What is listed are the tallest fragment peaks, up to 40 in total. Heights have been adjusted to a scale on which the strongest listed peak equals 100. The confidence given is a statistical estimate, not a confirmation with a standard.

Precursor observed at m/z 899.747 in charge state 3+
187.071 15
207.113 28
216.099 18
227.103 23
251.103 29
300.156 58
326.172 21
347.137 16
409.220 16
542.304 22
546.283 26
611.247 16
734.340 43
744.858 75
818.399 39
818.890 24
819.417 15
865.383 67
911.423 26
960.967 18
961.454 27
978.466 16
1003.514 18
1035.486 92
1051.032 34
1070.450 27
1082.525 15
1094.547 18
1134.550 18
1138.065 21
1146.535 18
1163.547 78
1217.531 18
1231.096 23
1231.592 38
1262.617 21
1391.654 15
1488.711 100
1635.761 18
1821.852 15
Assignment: ADLMTNMVGEFPEVQGIMGMHYAR (confident, 99%)
Modifications: none; Calculated monoisotopic mass: 2696.2219 Da; Bond coverage: 15 of 23; Observed mass: 2696.219 Da; Order not shown by the fragments: A1-D2, M4-M7, G9-E10, G19-M20, Y22-R24
Assignments: 187.071 [b2+], 216.099 [internal TN], 227.103 [internal PE], 300.156 [b3+], 326.172 [internal PEV], 347.137 [internal MTN], 409.220 [y3+], 546.283 [y4+], 734.340 [y6+], 744.858 [y13++], 818.399 [y14++], 865.383 [y7+], 911.423 [y16++], 960.967 [y17++], 978.466 [y8+], 1035.486 [y9+], 1163.547 [y10+], 1217.531 [b22-H2O++], 1262.617 [y11+], 1391.654 [y12+], 1488.711 [y13+], 1635.761 [y14+], 1821.852 [y16+]

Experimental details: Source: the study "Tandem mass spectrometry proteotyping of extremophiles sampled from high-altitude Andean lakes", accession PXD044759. Conditions of this sample: organism: unclassified Chromatiaceae bacterium; strain: isolate SS13; material: cells. The protease here was trypsin. Instrument | Q Exactive HF.